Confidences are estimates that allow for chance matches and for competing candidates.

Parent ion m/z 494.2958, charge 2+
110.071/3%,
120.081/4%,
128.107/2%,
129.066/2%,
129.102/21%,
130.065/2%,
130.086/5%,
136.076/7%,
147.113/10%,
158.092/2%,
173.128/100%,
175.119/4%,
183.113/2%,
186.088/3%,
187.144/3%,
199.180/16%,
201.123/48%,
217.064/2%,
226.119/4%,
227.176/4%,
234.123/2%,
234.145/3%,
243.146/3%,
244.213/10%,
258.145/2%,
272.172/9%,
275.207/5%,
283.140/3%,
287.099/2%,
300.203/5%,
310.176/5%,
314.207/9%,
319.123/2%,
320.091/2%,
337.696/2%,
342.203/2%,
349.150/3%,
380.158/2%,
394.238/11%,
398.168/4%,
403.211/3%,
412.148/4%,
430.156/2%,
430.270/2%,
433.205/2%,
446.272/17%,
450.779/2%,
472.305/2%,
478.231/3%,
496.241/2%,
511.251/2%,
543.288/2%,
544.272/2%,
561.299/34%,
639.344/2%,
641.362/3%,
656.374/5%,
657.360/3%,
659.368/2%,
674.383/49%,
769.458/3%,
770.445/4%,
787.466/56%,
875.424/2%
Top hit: SIIIDGNKK
Match confidence: secure, 99%
Also possible: n/a
Modified residues: none | Formula: C43H78N12O14 | Calculated mass: 986.5760 Da | Share of listed intensity explained: 78% | Bonds covered: 7 of 8 | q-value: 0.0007 | Protein match: PIWI, putative (EHI_125650, C4LVV2) | Protein's organism: Entamoeba histolytica | Precursor neutral mass: 986.577 Da | Order not fixed by the main ion series: G6-N7
Peak assignments:
173.128	a2
787.466	y7
674.383	y6
201.123	b2
561.299	y5
129.102	y1-H2O
446.272	y4
199.180	internal-II-CO
394.238	y7²⁺
147.113	y1
314.207	b3
130.086	y1-NH3
656.374	y6-H2O
275.207	y2
227.176	internal-II
770.445	y7-NH3
243.146	internal-NK
769.458	y7-H2O
657.360	y6-NH3
544.272	y5-NH3
342.203	internal-IID
337.696	y6²⁺
287.099	internal-DGN
183.113	b2-H2O
543.288	y5-H2O
450.779	y8²⁺

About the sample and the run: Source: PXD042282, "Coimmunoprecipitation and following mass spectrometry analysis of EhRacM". Sample organism: Entamoeba histolytica HM-1:IMSS. The digest was prepared with trypsin. Tandem mass spectra were obtained on Orbitrap Fusion Lumos.